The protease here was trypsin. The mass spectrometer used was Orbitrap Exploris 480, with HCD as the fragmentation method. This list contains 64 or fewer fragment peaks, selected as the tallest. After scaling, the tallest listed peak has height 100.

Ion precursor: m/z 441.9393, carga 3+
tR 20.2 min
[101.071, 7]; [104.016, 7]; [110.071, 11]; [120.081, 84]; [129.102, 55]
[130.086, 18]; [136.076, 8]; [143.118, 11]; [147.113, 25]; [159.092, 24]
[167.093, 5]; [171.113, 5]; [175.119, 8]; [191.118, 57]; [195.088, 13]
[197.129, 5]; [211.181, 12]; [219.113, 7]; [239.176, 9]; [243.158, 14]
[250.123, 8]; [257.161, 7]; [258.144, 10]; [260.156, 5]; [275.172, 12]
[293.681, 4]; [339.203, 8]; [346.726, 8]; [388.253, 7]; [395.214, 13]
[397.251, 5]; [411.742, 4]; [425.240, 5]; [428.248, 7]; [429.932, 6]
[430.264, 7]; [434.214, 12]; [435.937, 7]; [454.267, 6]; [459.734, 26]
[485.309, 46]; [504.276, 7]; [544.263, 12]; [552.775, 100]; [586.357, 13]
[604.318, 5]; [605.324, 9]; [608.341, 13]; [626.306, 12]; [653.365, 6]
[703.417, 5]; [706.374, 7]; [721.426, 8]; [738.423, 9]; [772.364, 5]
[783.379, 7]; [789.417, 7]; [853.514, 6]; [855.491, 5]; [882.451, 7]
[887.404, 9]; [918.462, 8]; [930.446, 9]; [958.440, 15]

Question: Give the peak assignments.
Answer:
| m/z | ion |
|---|---|
| 147.113 | y1 |
| 275.172 | y2 |
| 388.253 | y3 |
| 485.309 | y4 |
| 243.158 | y4^2 |
| 586.357 | y5 |
| 293.681 | y5^2 |
| 853.514 | y8 |
| 129.102 | y1-H2O |
| 130.086 | y1-NH3 |
| 257.161 | y2-H2O |
| 258.144 | y2-NH3 |
| 454.267 | b4-NH3 |
| 608.341 | b6-NH3 |
| 721.426 | b7-NH3 |
| 411.742 | b8-NH3^2 |
| 101.071 | a1 |
| 435.937 | precursor-H2O^3 |
| 339.203 | internal-PLQ |

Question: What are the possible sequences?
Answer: QLKTPGLTPLQK
Estimated probability: 99%

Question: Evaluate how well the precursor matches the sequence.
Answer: From the calculated m/z, 441.9380, an error of +2.9 ppm follows.

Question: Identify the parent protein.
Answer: Glycosyl hydrolase family 98 putative carbohydrate-binding module domain-containing protein (Amuc_0026, B2UL84), residues 236 to 247.

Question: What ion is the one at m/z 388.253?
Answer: That peak, m/z 388.253, is y3: the last 3 residues (LQK), charge 1+.

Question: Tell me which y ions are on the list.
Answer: y1, y2, y3, y4, y5 and y8.